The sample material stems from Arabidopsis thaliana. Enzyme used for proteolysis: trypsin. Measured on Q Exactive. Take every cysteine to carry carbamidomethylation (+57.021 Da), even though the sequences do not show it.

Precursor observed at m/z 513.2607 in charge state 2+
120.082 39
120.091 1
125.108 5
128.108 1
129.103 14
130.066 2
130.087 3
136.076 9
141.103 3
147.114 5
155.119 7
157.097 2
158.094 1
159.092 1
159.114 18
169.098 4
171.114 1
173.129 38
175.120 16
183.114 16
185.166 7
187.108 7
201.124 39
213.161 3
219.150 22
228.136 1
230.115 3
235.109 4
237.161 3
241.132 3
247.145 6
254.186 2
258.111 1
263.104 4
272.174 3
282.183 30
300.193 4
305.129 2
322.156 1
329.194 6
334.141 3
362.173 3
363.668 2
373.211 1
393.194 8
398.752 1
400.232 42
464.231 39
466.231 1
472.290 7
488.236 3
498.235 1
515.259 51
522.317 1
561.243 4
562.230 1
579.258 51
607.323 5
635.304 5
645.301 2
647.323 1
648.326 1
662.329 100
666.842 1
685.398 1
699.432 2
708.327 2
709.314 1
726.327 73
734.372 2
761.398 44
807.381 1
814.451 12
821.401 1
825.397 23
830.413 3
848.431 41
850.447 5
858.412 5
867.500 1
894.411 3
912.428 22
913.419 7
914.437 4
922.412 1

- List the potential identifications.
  {"LSVFDAAM(ox)R": "near certain, 99%"}

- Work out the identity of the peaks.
  y1 175.120 | y2 322.156 | y3 393.194 | y4 464.231 | y5 579.258 | y6 726.327 | y6^2 363.668 | y7 825.397 | y8 912.428 | b2 201.124 | b3 300.193 | y1-NH3 158.094 | y2-NH3 305.129 | y3-CH4SO 329.194 | y4-CH4SO 400.232 | y5-CH4SO 515.259 | y5-H2O 561.243 | y5-NH3 562.230 | y6-CH4SO 662.329 | y7-CH4SO 761.398 | y7-H2O 807.381 | y8-CH4SO 848.431 | y8-H2O 894.411 | b2-H2O 183.114 | b3-H2O 282.183 | a2 173.129 | SV-CO internal 159.114 | SV-H2O internal 169.098 | SV internal 187.108 | VF-CO internal 219.150 | FD-CO internal 235.109 | VF internal 247.145 | DAA internal 258.111 | FD internal 263.104 | FDA internal 334.141 | VFD internal 362.173 | imm. F 120.082

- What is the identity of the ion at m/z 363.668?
  The peak at m/z 363.668 is y6^2: the last 6 residues (FDAAMR), charge 2+.

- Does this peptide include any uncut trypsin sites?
  None present.

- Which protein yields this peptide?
  Aconitate hydratase 3, mitochondrial (ACO3, Q9SIB9), residues 847 to 855 (shared; other genes: 2).

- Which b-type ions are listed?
  b2 and b3.